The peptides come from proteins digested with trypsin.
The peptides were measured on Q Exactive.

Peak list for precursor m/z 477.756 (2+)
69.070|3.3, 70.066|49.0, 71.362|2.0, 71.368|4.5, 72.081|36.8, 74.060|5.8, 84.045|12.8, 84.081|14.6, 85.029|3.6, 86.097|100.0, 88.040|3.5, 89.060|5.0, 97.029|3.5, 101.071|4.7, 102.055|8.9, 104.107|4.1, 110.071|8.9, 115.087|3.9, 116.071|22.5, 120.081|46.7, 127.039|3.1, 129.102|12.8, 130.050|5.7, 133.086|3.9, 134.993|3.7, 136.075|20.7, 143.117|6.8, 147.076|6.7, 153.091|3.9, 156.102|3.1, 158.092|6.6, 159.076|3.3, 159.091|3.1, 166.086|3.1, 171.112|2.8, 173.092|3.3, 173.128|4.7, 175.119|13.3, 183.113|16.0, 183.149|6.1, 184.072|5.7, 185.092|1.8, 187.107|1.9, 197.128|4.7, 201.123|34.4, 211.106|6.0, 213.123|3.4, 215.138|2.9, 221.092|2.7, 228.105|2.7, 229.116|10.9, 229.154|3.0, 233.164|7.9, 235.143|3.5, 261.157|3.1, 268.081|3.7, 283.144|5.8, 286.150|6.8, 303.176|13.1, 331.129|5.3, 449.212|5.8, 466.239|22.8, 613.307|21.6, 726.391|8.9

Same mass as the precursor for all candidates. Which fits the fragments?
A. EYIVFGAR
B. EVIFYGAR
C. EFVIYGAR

B, i.e. EVIFYGAR. Matching b and y ions: 2 for A, 6 for B and 3 for C.

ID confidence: 99%
Assigned peaks: 175.119 (y1), 303.176 (y3), 466.239 (y4), 613.307 (y5), 726.391 (y6), 229.116 (b2), 158.092 (y1-NH3), 286.150 (y3-NH3), 449.212 (y4-NH3), 211.106 (b2-H2O), 102.055 (a1), 201.123 (a2), 221.092 (int(YG)), 233.164 (int(IF-CO)), 261.157 (int(IF)), 72.081 (imm V), 84.045 (imm E-H2O), 86.097 (imm L/I), 120.081 (imm F), 136.075 (imm Y)